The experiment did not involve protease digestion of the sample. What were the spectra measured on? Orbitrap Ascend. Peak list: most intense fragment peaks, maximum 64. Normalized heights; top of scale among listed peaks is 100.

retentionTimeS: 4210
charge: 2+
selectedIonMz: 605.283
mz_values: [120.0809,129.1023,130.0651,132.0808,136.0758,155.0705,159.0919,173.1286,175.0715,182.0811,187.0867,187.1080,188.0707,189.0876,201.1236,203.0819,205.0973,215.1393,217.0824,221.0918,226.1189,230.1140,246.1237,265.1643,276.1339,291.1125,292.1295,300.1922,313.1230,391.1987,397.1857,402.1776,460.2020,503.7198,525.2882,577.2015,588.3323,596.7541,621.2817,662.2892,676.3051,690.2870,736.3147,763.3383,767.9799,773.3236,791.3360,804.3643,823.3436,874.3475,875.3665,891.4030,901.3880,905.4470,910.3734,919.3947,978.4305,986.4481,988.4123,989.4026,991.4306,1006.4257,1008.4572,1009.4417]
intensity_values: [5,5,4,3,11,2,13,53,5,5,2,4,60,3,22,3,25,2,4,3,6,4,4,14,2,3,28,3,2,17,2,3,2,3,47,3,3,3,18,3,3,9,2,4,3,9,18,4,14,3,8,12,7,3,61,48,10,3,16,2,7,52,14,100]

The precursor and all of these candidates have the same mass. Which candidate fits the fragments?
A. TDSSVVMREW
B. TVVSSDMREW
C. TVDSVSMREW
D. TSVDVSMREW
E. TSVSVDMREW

The answer is B. The matched b and y ions number 3 for A, 8 for B, 4 for C, 3 for D and 4 for E.

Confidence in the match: 99%
Fragment ions:
imm. W 159.09
a2 173.13
y1-H2O 187.09
b2 201.12
y1 205.10
b3 300.19
y4 621.28
y5 736.31
y6 823.34
y7 910.37
y8-H2O 991.43
y8 1009.44
Probably co-isolated: DSCDRLTQSW, charge 2, m/z 605.76; its peaks: y2 292.13, b5 577.20, b6 690.29, b7 791.34, y7 905.45, b8 919.39, b9 1006.43, y8 1008.46